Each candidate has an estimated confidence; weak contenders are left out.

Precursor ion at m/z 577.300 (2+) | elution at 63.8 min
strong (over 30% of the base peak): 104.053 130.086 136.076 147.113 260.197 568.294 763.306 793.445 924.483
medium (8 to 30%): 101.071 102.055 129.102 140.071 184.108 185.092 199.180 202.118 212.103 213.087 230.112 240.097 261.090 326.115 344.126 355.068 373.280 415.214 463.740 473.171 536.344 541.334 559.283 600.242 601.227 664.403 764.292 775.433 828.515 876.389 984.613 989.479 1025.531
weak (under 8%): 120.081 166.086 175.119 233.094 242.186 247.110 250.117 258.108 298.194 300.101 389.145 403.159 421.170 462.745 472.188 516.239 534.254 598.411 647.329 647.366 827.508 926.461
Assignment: QTMEQYLIK (near certain, 99%)
Modifications: none | Matched intensity: 75% | Cleavages seen: 8 of 8 | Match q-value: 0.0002 | Precursor neutral mass: 1152.585 Da | Order not shown by the fragments: none
Assigned peaks: 147.113 -> y1, 260.197 -> y2, 373.280 -> y3, 536.344 -> y4, 664.403 -> y5, 793.445 -> y6, 924.483 -> y7, 462.745 -> y7++, 1025.531 -> y8, 230.112 -> b2, 129.102 -> y1-H2O, 130.086 -> y1-NH3, 242.186 -> y2-H2O, 775.433 -> y6-H2O, 212.103 -> b2-H2O, 213.087 -> b2-NH3, 344.126 -> b3-NH3, 472.188 -> b4-H2O, 473.171 -> b4-NH3, 600.242 -> b5-H2O, 601.227 -> b5-NH3, 763.306 -> b6-H2O, 764.292 -> b6-NH3, 876.389 -> b7-H2O, 989.479 -> b8-H2O, 101.071 -> a1, 202.118 -> a2, 568.294 -> prec-H2O++, 233.094 -> internal-TM, 240.097 -> internal-EQ-H2O, 258.108 -> internal-EQ, 261.090 -> internal-ME, 403.159 -> internal-EQY-H2O, 421.170 -> internal-EQY, 534.254 -> internal-EQYL, 102.055 -> imm(E), 104.053 -> imm(M), 136.076 -> imm(Y)

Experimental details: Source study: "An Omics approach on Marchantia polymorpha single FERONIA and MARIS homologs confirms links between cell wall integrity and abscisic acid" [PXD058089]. The sample analysed here came from Marchantia polymorpha. Sample conditions: run type: fraction series; material: thallus with rhizoids; pooled conditions: Tak-1, Tak-2, Mpfer-1, Mpmri-1; extract: strong cation exchange fractionation; fraction: SCX fraction 5. Digest: trypsin. Instrument = Q Exactive Plus; fragmentation = HCD.